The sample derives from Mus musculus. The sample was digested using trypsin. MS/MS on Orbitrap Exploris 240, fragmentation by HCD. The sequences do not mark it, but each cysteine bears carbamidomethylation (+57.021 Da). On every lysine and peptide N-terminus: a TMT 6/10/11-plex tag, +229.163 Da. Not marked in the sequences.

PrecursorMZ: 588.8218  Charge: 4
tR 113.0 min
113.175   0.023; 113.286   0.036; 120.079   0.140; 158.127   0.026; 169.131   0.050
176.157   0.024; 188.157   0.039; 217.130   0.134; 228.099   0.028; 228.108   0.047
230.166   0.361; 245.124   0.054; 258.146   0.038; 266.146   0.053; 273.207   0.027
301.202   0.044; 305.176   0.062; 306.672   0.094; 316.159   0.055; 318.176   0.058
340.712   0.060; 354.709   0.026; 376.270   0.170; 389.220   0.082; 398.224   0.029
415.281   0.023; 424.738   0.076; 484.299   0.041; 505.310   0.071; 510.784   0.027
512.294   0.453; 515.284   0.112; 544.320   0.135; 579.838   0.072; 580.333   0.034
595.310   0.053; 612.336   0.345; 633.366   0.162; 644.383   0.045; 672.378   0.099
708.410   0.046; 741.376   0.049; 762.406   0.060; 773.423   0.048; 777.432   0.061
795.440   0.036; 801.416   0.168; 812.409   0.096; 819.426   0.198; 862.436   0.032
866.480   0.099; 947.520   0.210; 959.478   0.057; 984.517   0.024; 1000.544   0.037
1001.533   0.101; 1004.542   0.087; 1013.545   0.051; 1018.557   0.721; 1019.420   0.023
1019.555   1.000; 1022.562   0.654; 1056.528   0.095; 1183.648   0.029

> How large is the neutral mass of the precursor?
Applying (m/z − 1.00728) × 4 yields 2351.258 Da.

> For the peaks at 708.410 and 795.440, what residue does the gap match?
Observed 87.030, residue mass 87.032, matched to serine (S).

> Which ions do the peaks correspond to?
y(5) (515.284); y(5)++ (258.146); y(6) +P (612.336); y(6)++ (306.672); y(7) +E (741.376); y(8) +A (812.409); y(9) +F (959.478); y(10) +P (1056.528); b(1) +A (301.202); b(4) +PGG (512.294); b(6) +PV (708.410); b(7) +S (795.440); b(8) +A (866.480); b(9) +F (1013.545); b(11) +LG (1183.648); y(6)-NH3 (595.310); b(7)-H2O (777.432); a(1) (273.207); a(4) (484.299); int. PFA (316.159); int. FLG (318.176); imm(F) (120.079); whole tag (230.166)

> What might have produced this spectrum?
APGGPVSAFLGIPFAEPPVGSR (0.99)

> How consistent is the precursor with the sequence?
-11.0 ppm, based on a calculated m/z of 588.8283.